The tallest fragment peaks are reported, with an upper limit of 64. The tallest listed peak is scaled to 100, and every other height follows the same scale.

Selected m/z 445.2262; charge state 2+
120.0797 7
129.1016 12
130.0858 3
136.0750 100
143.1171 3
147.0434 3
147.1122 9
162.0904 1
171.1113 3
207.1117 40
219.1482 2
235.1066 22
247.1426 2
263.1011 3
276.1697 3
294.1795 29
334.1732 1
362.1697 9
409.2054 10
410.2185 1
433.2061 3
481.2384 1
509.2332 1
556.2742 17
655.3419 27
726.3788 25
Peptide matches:
* YAVFDFK (confidence 0.99)
Molecular formula: C45H60N8O11 | Precursor error: -0.3 ppm | Share of listed intensity explained: 98% | Cleavages seen: 6 of 6 | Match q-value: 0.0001 | Organism: Caenorhabditis elegans | Residues the ladder does not order: none
Interpreted peaks:
ion	m/z
imm. F	120.0797
y1-H2O	129.1016
y1-NH3	130.0858
imm. Y	136.0750
int AV-CO	143.1171
y1	147.1122
int AV	171.1113
a2	207.1117
int VF-CO	219.1482
b2	235.1066
int VF	247.1426
int FD	263.1011
y2-H2O	276.1697
y2	294.1795
b3	334.1732
int VFD	362.1697
y3	409.2054
int AVFD	433.2061
b4	481.2384
int VFDF	509.2332
y4	556.2742
y5	655.3419
y6	726.3788

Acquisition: The sample originates from Caenorhabditis elegans. Proteolysis: trypsin. Fragment spectra were generated by HCD and measured on Orbitrap Exploris 480.